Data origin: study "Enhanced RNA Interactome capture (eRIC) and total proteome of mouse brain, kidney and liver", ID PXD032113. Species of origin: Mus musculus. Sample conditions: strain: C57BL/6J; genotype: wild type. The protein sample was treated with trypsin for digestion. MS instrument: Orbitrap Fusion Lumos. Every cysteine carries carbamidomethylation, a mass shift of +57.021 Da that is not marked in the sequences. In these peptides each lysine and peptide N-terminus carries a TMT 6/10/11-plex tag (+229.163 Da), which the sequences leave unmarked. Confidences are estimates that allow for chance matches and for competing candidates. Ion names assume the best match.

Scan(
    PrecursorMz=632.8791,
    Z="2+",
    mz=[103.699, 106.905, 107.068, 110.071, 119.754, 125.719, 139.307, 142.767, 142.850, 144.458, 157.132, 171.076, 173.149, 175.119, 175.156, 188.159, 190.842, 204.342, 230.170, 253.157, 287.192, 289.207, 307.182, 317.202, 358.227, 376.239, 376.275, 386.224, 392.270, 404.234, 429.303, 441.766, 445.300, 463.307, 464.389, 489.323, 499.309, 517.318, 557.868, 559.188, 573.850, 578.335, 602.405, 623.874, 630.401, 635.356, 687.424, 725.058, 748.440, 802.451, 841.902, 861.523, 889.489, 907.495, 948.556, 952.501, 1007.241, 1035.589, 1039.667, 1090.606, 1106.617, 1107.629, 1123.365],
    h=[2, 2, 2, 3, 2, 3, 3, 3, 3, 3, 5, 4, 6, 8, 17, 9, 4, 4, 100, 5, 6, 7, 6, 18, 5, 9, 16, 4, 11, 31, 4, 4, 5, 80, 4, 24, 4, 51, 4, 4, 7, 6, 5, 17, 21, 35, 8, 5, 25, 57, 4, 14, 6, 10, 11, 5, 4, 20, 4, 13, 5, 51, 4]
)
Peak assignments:
m/z 376.275: y1+ +K
m/z 463.307: y2+ +S
m/z 578.335: y3+ +D
m/z 635.356: y4+ +G
m/z 748.440: y5+ +L
m/z 861.523: y6+ +L
m/z 948.556: y7+ +S
m/z 317.202: b1+ +S
m/z 404.234: b2+ +S
m/z 517.318: b3+ +L
m/z 630.401: b4+ +L
m/z 687.424: b5+ +G
m/z 802.451: b6+ +D
m/z 889.489: b7+ +S
m/z 445.300: y2-H2O+
m/z 386.224: b2-H2O+
m/z 499.309: b3-H2O+
m/z 289.207: a1+
m/z 376.239: a2+
m/z 489.323: a3+
m/z 602.405: a4+
m/z 623.874: prec-H2O++
m/z 230.170: whole tag
Candidate peptides: {"SSLLGDSK": "99%"}
Modifications: only the fixed ones
Elemental formula: C49[13C]8H99N11[15N]2O18
Share of listed intensity explained: 67%
Bond coverage: 7 of 7
Taxon: Mus musculus
Precursor neutral mass: 1263.744 Da
Residues whose order the peaks leave open: none